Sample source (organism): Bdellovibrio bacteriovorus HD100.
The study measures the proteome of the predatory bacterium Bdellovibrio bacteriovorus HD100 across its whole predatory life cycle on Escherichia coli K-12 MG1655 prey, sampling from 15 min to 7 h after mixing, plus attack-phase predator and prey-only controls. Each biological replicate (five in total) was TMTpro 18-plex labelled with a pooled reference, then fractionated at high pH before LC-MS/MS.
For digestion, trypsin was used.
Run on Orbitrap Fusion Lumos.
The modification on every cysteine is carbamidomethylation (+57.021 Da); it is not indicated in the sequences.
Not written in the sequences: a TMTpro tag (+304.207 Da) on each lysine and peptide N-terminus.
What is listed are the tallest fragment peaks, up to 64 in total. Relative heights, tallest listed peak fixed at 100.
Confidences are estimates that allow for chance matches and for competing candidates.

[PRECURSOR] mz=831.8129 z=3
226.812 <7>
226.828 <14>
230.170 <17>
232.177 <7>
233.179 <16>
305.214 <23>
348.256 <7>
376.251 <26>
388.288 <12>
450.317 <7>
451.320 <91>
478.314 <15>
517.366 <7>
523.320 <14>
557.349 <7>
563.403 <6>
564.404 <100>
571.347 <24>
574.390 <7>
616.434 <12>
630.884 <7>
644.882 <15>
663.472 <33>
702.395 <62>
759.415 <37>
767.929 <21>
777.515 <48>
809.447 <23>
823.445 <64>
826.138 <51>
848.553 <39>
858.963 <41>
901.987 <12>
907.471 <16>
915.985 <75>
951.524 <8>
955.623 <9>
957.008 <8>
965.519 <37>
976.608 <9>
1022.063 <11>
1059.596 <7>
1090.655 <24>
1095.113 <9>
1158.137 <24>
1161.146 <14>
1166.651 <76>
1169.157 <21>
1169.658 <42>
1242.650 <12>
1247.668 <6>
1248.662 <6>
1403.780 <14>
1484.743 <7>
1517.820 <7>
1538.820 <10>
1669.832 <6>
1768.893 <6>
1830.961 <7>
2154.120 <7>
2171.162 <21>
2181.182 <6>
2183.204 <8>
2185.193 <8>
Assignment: AFKGEFDNQANVLK
Certainty: confident, 99%
Modified residues: only the fixed ones
Formula: C95[13C]21H184N22[15N]6O31
Theoretical neutral mass: 2492.4209 Da
Error: -1.6 ppm
Matched intensity: 66%
Backbone bonds with an ion: 12 of 13
Organism: Bdellovibrio bacteriovorus
Order not fixed by the main ion series: G4-E5
Matched peaks: [(305.214, "cleaved tag"), (348.256, "a1"), (376.251, "b1"), (451.320, "y1"), (478.314, "b3++"), (523.320, "b2"), (564.404, "y2"), (571.347, "b5++"), (644.882, "b6++"), (663.472, "y3"), (702.395, "b7++"), (759.415, "b8++"), (777.515, "y4"), (823.445, "b9++"), (826.138, "precursor-NH3+++"), (848.553, "y5"), (858.963, "b10++"), (907.471, "b11-NH3++"), (915.985, "b11++"), (955.623, "b3"), (957.008, "b12-NH3++"), (965.519, "b12++"), (976.608, "y6"), (1022.063, "b13++"), (1059.596, "y13++"), (1090.655, "y7"), (1403.780, "b7"), (1517.820, "b8"), (1538.820, "y11"), (1830.961, "b11")]